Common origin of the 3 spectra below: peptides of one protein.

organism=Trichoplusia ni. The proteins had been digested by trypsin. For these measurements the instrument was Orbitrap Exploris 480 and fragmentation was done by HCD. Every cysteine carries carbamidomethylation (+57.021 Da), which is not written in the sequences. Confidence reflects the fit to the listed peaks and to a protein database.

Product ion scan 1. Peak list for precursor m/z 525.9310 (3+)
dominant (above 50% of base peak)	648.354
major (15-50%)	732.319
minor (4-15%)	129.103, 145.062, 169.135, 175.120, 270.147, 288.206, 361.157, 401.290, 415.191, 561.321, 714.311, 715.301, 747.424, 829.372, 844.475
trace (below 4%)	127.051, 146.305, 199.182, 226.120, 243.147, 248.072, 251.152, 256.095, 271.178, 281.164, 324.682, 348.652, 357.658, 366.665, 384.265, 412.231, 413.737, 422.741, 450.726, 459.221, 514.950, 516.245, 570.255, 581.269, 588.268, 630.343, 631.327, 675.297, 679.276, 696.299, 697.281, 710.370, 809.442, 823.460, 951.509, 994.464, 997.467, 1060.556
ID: GSENKTDPVSCLIR
Probability: 0.99
Fragment assignments: 648.35 = y5, 732.32 = b7, 844.48 = y7, 561.32 = y4, 175.12 = y1, 714.31 = b7-H2O, 747.42 = y6, 401.29 = y3, 829.37 = b8, 145.06 = b2, 361.16 = int SCL, 288.21 = y2, 715.30 = b7-NH3, 415.19 = b8++, 256.10 = b3-H2O, 1060.56 = y9, 248.07 = int SC, 281.16 = y4++, 127.05 = b2-H2O, 413.74 = y7-H2O++, 459.22 = int SENK, 366.67 = b7++, 243.15 = int NK, 324.68 = y5++, 631.33 = y5-NH3, 271.18 = y2-NH3, 384.27 = y3-NH3, 422.74 = y7++, 997.47 = b10-H2O, 630.34 = y5-H2O, 357.66 = b7-H2O++, 516.25 = b5

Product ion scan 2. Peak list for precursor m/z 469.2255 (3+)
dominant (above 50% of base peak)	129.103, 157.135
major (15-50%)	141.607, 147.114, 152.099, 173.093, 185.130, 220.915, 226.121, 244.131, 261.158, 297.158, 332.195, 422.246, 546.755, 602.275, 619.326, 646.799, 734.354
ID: LAEDDKDGVMANK
Probability: 0.99
Fragment assignments: 129.10 = y1-H2O, 157.14 = a2, 147.11 = y1, 261.16 = y2, 646.80 = y12++, 734.35 = y7, 619.33 = y6, 244.13 = y2-NH3, 185.13 = b2, 332.20 = y3, 602.28 = y11-H2O++, 546.76 = y10++

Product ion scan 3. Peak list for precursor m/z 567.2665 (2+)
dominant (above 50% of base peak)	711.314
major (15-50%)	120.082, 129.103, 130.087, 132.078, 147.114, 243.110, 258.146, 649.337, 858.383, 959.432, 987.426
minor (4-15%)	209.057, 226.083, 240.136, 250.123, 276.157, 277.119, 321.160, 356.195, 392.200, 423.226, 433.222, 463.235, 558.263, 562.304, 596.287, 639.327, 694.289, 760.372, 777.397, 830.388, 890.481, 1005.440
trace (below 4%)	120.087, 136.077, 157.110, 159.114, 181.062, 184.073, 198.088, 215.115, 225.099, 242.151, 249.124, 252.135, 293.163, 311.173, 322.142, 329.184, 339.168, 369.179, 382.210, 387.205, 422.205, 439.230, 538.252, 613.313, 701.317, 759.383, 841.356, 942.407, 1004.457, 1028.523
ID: RFEYDFEK
Probability: 0.99
Fragment assignments: 711.31 = b5, 120.08 = imm. F, 147.11 = y1, 129.10 = y1-H2O, 130.09 = y1-NH3, 987.43 = b7, 858.38 = b6, 959.43 = a7, 258.15 = y2-H2O, 433.22 = b3, 694.29 = b5-NH3, 423.23 = y3, 596.29 = b4, 276.16 = y2, 830.39 = a6, 277.12 = int FE, 558.26 = p-H2O++, 136.08 = imm. Y, 249.12 = int FE-CO, 538.25 = y4, 701.32 = y5, 841.36 = b6-NH3

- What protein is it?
  ubiquitinyl hydrolase 1 (LOC113492721, A0A7E5VD15).